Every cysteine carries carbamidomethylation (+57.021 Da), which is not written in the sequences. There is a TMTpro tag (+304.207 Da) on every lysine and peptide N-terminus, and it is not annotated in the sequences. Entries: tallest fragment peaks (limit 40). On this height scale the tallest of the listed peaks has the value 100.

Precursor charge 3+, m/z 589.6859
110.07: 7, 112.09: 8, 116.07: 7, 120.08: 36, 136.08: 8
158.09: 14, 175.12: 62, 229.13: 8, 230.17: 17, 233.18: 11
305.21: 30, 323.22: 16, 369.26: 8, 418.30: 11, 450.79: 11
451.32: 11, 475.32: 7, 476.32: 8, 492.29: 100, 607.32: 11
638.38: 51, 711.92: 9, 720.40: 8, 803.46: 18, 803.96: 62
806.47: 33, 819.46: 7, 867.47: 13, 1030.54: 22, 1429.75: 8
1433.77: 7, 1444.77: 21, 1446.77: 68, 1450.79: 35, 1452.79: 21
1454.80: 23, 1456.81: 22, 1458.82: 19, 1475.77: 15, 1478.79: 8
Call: KYFIDFVAR 0.99
Mods: only the fixed ones; Formula: C73[13C]14H133N15[15N]4O19; Monoisotopic mass: 1766.0376 Da; Error: -1.0 ppm; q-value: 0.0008; Protein match: Kininogen-1 (KNG1, P01042); Residues whose order the peaks leave open: V7-A8
Assignments: imm R-NH3 = 112.09, imm F = 120.08, imm Y = 136.08, y1-NH3 = 158.09, y1 = 175.12, y2-NH3 = 229.13, cleaved tag = 305.21, b1^2 = 369.26, b2^2 = 450.79, y4 = 492.29, y5 = 607.32, b5^2 = 638.38, b6^2 = 711.92, y6 = 720.40, y7 = 867.47, y8 = 1030.54

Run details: The sample analysed here came from Homo sapiens. Proteins were cut into peptides with trypsin. The peptide ions were fragmented by HCD; the mass spectrometer was Orbitrap Exploris 480.